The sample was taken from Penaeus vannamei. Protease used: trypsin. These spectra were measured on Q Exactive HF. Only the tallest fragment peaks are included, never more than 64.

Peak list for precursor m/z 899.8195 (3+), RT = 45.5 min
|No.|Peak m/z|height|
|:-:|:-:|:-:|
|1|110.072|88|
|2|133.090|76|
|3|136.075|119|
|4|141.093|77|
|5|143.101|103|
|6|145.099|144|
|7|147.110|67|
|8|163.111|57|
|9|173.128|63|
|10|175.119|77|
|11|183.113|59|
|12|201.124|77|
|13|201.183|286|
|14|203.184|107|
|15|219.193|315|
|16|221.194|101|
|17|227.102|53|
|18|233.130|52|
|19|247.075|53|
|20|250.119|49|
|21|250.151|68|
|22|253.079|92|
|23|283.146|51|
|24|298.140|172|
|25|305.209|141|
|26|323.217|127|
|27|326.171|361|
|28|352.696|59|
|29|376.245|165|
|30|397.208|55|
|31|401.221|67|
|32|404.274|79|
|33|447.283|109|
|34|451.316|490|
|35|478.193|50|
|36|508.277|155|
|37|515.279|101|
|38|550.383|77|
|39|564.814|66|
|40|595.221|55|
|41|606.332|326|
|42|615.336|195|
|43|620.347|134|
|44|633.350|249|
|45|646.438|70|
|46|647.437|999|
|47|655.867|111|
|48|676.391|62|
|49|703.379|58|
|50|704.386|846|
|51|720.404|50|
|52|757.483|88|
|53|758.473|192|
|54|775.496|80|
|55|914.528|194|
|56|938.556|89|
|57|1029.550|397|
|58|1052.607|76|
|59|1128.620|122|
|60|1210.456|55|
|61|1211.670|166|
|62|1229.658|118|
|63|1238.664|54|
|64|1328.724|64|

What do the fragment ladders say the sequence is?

The 3+ precursor at m/z 899.8195 corresponds to a neutral mass of 2696.437 Da.

Series: y; read from: C-terminus; start: water plus a proton (19.018):
y1 451.316: +432.298 = K(+304.21)
y2 550.383: +99.067 = V
y3 647.437: +97.054 = P
y4 775.496: +128.059 = Q
y5 938.556: +163.060 = Y
y6 1052.607: +114.051 = N
y8 1238.664: +186.057 = tentatively A + D, or E + G, order unknown
Whole peptide (MH+) minus the last y ion: 1458.78 = a gap, not read here

b ladder, starting at 1.007 for a proton, read from the N-terminus:
b1 376.245: +375.238 = A with the terminal +304.21
b2 447.283: +71.038 = A
b? 633.350: +186.067 = tentatively W, or A + D, or E + G, order unknown
b? 704.386: +71.036 = A
b? 914.528: +210.142 = tentatively L/I + P, order unknown
b? 1029.550: +115.022 = D
b? 1128.620: +99.070 = V
b? 1229.658: +101.038 = T
b? 1328.724: +99.066 = V

Between the cleavages of b 1328.724 and y 1238.664, by the precursor mass: 131.06 = M

Sequence with mass gaps: [+304.2054]-AA[186.067]A[210.142]DVTVM[186.057]NYQPVK[+304.2054].

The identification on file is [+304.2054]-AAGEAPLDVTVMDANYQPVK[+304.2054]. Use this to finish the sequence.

- GE: calculated 186.064, observed 186.067
- PL: calculated 210.137, observed 210.142
- DA: calculated 186.064, observed 186.057
Total: 2696.430 Da calculated, 2696.437 Da from the precursor.

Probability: 99%
Ion assignments: 647.437 (y3) | 704.386 (b5) | 451.316 (y1) | 1029.550 (b8) | 326.171 (int. PLD) | 633.350 (b4) | 615.336 (b4-H2O) | 914.528 (b7) | 758.473 (y4-NH3) | 298.140 (int. EAP) | 1211.670 (b10-H2O) | 376.245 (b1) | 1128.620 (b9) | 136.075 (imm. Y) | 1229.658 (b10) | 447.283 (b2) | 938.556 (y5) | 757.483 (y4-H2O) | 775.496 (y4) | 550.383 (y2) | 201.124 (int. VT) | 1052.607 (y6) | 1328.724 (b11) | 173.128 (int. VT-CO) | 676.391 (a5) | 183.113 (int. VT-H2O) | 397.208 (int. APLD) | 1238.664 (y8) | 247.075 (int. MD)